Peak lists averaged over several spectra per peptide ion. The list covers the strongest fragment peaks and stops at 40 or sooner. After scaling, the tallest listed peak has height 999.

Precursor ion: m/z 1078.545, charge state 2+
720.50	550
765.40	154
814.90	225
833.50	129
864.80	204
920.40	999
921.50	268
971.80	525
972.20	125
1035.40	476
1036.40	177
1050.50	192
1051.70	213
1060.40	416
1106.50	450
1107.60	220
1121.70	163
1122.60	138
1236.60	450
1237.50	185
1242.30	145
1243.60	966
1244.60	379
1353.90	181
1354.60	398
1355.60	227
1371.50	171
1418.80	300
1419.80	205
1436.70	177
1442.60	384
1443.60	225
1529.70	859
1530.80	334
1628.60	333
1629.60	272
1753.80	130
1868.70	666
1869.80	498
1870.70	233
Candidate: VDTIVVSAQHADSISTEDLR (0.99)
Protein match: S-adenosylmethionine synthase (sam1, O60198)
Protein positions: 187-206
Order not shown by the fragments: V1-D2, T3-I4, S15-E17, L19-R20
Ion assignments:
720.50,y6
833.50,y7
920.40,y8
1035.40,y9
1106.50,y10
1243.60,y11
1371.50,y12
1442.60,y13
1529.70,y14
765.40,y14²⁺
1628.60,y15
814.90,y15²⁺
864.80,y16²⁺
971.80,y18²⁺
1050.50,b10
1236.60,b12
1436.70,b14
1753.80,b17
1868.70,b18
1354.60,y12-NH3
921.50,y8 isotope
1036.40,y9 isotope
1107.60,y10 isotope
1237.50,b12 isotope
1244.60,y11 isotope
1355.60,y12-NH3 isotope
1443.60,y13 isotope
1530.80,y14 isotope
1629.60,y15 isotope
1869.80,b18 isotope

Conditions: This sample is of Schizosaccharomyces pombe origin. Peptide fragmentation: CID. Fragment masses are of low resolution, good to about 0.5 m/z.